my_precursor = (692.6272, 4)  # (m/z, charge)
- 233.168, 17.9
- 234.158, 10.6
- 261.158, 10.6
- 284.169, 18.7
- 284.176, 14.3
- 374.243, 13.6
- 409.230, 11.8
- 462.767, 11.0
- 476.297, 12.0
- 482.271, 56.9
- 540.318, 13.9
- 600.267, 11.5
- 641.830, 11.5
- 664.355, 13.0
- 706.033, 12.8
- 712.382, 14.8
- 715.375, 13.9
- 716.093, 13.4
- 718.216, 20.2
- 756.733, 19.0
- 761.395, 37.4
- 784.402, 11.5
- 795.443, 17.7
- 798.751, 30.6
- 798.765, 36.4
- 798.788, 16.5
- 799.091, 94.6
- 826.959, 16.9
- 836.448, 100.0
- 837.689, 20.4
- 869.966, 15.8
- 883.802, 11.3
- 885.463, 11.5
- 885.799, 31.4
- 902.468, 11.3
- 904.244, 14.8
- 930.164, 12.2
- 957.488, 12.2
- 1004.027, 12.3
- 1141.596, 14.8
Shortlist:
1. LFIIFEEHSQSPLFVGKVVDPTHK | 90%
Calculated mass: 2766.4745 Da
Error: +1.9 ppm
Intensity explained: 41%
Backbone bonds with an ion: 8 of 23
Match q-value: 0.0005
Taxon: Mus musculus
Residues whose order the peaks leave open: I4-H8, S9-F14, V15-K17, V18-D20, P21-T22, H23-K24
Fragment ions: 284.169 (y2); 482.271 (y4); 795.443 (y7); 540.318 (y10++); 869.966 (y16++); 798.751 (y21+++); 836.448 (y22+++); 885.463 (y23+++); 664.355 (y23++++); 261.158 (b2); 374.243 (b3); 233.168 (a2); 885.799 (y23+++ isotope)

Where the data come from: In terms of species, the sample is from Mus musculus. Recorded for this sample: material: plasma; extract: endogenous peptide extract. Digestion protocol: none (no protease). Mass spectrometer used: timsTOF HT.